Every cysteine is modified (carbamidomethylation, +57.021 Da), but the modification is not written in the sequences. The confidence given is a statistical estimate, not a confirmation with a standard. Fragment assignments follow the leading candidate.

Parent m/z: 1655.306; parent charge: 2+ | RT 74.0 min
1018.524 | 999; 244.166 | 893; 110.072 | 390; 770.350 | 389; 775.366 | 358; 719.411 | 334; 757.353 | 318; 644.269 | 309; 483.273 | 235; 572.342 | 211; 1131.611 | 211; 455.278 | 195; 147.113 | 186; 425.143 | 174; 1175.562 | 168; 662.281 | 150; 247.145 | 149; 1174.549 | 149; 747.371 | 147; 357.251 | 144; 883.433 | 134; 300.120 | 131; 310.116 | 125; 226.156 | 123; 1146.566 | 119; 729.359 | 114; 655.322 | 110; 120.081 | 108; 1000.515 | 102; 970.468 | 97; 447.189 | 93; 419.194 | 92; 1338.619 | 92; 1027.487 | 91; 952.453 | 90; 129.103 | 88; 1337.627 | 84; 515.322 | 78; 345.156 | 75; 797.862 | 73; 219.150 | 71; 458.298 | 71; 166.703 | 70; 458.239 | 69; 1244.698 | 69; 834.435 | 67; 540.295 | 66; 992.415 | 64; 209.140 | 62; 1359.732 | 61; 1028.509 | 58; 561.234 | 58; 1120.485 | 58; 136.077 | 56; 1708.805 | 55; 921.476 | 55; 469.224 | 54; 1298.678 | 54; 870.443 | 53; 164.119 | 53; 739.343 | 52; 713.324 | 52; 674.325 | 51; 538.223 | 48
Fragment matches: {"y1 +K": 147.113, "y2 +P": 244.166, "y3 +L": 357.251, "y4 +T": 458.298, "y5 +G": 515.322, "y6 +G": 572.342, "y7 +F": 719.411, "y8 +D": 834.435, "y9 +S": 921.476, "y10 +P": 1018.524, "y11 +L": 1131.611, "y12 +I": 1244.698, "b2 +VF": 247.145, "b4 +VH": 483.273, "b5 +G": 540.295, "b6 +D": 655.322, "b7 +D": 770.350, "b8 +L": 883.433, "b9 +S": 970.468, "b10 +G": 1027.487, "b11 +F": 1174.549, "b12 +Y": 1337.627, "y1-18": 129.103, "y2-18": 226.156, "y10-18": 1000.515, "b9-18": 952.453, "a2": 219.150, "a4": 455.278, "a11": 1146.566, "internal-PSD": 300.120, "internal-HGD": 310.116, "internal-HGDD": 425.143, "internal-PSDF": 447.189, "internal-PSDFGG": 561.234, "imm. H": 110.072, "imm. F": 120.081, "imm. Y": 136.077, "b11 M+1": 1175.562}
Match: VFVHGDDLSGFYQEIDENILPSDFGGTLPK
Posterior probability: 99%
Close rivals: none
Modified residues: none
Chemical formula: C151H221N35O49
Neutral mass: 3308.597 Da
Order not shown by the fragments: V1-F2, V3-H4, Q13-N18

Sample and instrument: Sample organism: Homo sapiens. Conditions of this sample: clinical group: histologically normal; time: adult; material: retina; extract: SDS-PAGE gel protein fractionation; method: gel fractionation, LTQ Orbitrap Velos; fraction: 21. Protease for the digest: trypsin. The fragmentation method was HCD.